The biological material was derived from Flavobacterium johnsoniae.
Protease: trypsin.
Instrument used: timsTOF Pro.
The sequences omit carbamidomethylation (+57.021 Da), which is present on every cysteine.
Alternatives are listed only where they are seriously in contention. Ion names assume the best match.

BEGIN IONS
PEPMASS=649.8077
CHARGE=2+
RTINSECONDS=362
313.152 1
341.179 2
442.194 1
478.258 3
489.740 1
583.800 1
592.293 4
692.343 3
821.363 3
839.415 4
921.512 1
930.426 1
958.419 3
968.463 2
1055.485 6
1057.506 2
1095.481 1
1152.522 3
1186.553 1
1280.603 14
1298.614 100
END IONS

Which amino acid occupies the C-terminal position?
Lysine, i.e. K.

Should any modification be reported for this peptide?
No reportable modification.

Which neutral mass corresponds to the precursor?
Result 1297.601 Da; calc: (m/z − 1.00728) × 2.

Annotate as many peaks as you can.
y4+ 478.26, y6+ +VD 692.34, y7+ +F 839.42, y8+ +E 968.46, y9+ +S 1055.49, y10++ +K 592.29, b7+ 821.36, b8+ +H 958.42, b9+ +H 1095.48, b3-H2O+ 313.15, b4-H2O+ 442.19, a8+ 930.43, precursor+ 1298.61

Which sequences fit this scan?
DKSEFVDHHGK, 99%

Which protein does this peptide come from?
DUF4870 domain-containing protein (SAMN05444388_103176, A0A1M7DPI5), residues 40 to 50.

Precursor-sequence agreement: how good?
From the calculated m/z, 649.8098, an error of -3.3 ppm follows.

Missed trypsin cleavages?
Yes, 1; the enzyme did not cut after K2.

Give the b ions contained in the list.
b7, b8 and b9.